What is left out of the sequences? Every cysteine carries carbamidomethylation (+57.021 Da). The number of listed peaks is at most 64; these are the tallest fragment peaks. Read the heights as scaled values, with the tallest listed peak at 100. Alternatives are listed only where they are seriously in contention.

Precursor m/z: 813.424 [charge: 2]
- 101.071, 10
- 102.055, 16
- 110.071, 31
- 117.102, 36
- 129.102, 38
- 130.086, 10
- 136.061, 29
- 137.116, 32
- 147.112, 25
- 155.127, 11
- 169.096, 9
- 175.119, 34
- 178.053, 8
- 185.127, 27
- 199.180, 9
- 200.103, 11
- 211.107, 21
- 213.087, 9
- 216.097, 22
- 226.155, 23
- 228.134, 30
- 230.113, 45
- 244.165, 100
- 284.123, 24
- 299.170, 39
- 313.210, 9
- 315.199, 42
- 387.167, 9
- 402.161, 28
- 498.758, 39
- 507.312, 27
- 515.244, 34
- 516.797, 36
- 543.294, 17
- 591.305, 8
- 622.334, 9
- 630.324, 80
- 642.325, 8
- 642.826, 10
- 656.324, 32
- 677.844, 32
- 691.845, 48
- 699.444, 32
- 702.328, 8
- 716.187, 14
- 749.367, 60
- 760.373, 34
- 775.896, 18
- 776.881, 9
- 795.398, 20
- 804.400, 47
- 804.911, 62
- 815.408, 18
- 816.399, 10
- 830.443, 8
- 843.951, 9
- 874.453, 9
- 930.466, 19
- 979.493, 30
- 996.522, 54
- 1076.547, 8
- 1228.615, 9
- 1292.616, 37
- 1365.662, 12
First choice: RRPSALEADSPMAPK
Confidence in the match: very strong
PTMs: none
Chemical formula: C68H116N22O22S
Monoisotopic mass: 1624.8355 Da
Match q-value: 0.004
Organism: Homo sapiens
Measured neutral mass: 1624.833 Da
Peak identities:
- immonium E, 102.055
- y1-H2O, 129.102
- y1-NH3, 130.086
- y1, 147.112
- y2-H2O, 226.155
- y2, 244.165
- b2, 313.210
- y3, 315.199
- internal-SPMA, 387.167
- b9(2+), 498.758
- y5, 543.294
- y6, 630.324
- b12(2+), 656.324
- b13(2+), 691.845
- parent-NH3(2+), 804.911
- y8, 816.399
- b9-NH3, 979.493
- b9, 996.522
- b13-NH3, 1365.662

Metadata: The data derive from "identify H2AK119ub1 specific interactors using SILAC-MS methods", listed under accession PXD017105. The analysed material came from Homo sapiens. Recorded for this sample: strain: HEK293T; material: nuclear extract pull-down; extract: mononucleosome pull-down, in-gel digest; bait: H2AK119ub1 mononucleosome and unmodified H2A mononucleosome mixed. The digest was prepared with trypsin. Measured on Q Exactive (HCD).